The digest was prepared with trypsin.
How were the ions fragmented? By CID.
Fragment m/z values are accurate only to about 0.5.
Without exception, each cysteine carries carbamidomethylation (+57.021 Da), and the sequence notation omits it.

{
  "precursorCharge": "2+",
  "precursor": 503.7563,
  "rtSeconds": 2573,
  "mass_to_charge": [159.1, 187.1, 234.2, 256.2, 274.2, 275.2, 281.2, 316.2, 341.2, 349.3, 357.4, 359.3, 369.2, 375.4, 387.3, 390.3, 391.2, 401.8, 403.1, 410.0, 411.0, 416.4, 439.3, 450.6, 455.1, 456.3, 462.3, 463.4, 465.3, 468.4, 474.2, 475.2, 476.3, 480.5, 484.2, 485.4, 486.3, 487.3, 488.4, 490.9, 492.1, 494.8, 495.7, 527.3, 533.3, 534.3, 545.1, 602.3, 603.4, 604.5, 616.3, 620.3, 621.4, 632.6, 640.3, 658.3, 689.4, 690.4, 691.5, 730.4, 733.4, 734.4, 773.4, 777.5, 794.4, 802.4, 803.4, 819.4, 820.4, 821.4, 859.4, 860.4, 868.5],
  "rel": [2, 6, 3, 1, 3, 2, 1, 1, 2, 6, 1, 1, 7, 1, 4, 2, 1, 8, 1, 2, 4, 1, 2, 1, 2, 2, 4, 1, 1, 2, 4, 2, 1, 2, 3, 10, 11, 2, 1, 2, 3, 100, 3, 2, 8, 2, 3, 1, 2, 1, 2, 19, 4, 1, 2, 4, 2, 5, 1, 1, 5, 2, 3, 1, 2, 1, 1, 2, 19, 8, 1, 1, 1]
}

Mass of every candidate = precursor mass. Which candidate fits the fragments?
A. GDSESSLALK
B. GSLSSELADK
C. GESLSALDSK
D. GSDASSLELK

C; GESLSALDSK. For the b and y ions, the match counts are 3 for A, 3 for B, 17 for C and 2 for D.

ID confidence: 0.99
Peaks accounted for:
187.1 b2
234.2 y2
274.2 b3
349.3 y3
369.2 b4-H2O
387.3 b4
401.8 y8-H2O 2+
411.0 y8 2+
456.3 b5-H2O
462.3 y4
463.4 y4 isotope
474.2 b5
475.2 b5 isotope
494.8 prec-H2O 2+
533.3 y5
534.3 y5 isotope
545.1 b6
620.3 y6
621.4 y6 isotope
658.3 b7
733.4 y7
734.4 y7 isotope
773.4 b8
820.4 y8
821.4 y8 isotope